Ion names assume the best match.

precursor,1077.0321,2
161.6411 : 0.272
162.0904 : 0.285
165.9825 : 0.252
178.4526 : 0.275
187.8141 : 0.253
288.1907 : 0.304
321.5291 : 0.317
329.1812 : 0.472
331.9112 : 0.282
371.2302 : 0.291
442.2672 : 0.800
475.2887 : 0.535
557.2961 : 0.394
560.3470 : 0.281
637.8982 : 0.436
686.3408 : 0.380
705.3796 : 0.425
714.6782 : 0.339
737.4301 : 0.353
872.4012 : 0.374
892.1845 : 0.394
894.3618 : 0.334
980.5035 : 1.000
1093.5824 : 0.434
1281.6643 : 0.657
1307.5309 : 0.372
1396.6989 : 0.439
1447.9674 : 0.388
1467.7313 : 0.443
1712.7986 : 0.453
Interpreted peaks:
b3 329.18
y3-NH3 371.23
b4 442.27
y4 475.29
b5 557.30
b6 686.34
y6 705.38
b8 872.40
y8 980.50
y9 1093.58
y11 1281.66
y12 1396.70
y13 1467.73
Peptide call: AEKLN[+0.9840]EADSTIFQTESQLK
Probability correct: 98%
Also possible: none close
Mods: deamidation on N5 | Chemical formula: C92H149N23O36 | Calculated mass: 2152.0536 Da | Intensity explained: 54% | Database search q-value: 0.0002 | Source protein: Chaperone protein DnaK (dnaK, A5FGL1) | Position in protein: 527-545

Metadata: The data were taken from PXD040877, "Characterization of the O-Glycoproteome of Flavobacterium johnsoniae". In terms of species, the sample is from Flavobacterium johnsoniae UW101. Protease used: trypsin. Tandem mass spectra were obtained on Orbitrap Fusion Lumos.